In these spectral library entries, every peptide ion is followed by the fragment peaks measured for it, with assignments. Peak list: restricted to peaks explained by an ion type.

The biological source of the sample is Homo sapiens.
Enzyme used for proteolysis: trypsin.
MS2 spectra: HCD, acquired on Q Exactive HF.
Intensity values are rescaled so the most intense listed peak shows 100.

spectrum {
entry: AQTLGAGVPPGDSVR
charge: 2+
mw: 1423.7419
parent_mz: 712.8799
m/z (Th)|RelativeIntensity (%)|assignment
1011.523|32|y11
954.508|10|y10
883.475|22|y9
727.377|100|y7
710.352|18|y7-NH3
709.360|11|y7-H2O
361.220|22|y3
301.151|13|b3
283.142|19|b3-H2O
200.103|12|b2
186.088|30|int. GAG
175.120|73|y1
158.093|22|y1-NH3
}
How sure: secure, 99%

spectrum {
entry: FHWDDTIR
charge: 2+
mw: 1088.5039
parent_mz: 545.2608
m/z (Th)|RelativeIntensity (%)|assignment
805.384|96|y6
788.358|7|y6-NH3
619.303|33|y5
602.276|4|y5-NH3
518.189|6|int. WDDT
504.278|49|y4
487.253|5|y4-NH3
486.267|3|y4-H2O
471.726|15|y7²⁺
471.215|6|b3
417.142|4|int. WDD
389.251|54|y3
372.224|3|y3-NH3
332.109|6|int. DDT
324.146|12|int. HW
314.099|5|int. DDT-H2O
302.114|4|int. WD
296.151|13|int. HW-CO
288.203|9|y2
285.135|100|b2
271.177|8|y2-NH3
267.125|5|b2-H2O
257.140|42|a2
217.082|4|int. DT
215.139|6|int. TI
197.129|3|int. TI-H2O
187.144|10|int. TI-CO
175.119|52|y1
159.092|15|W immonium
158.093|11|y1-NH3
120.081|18|F immonium
}
How sure: secure, 99%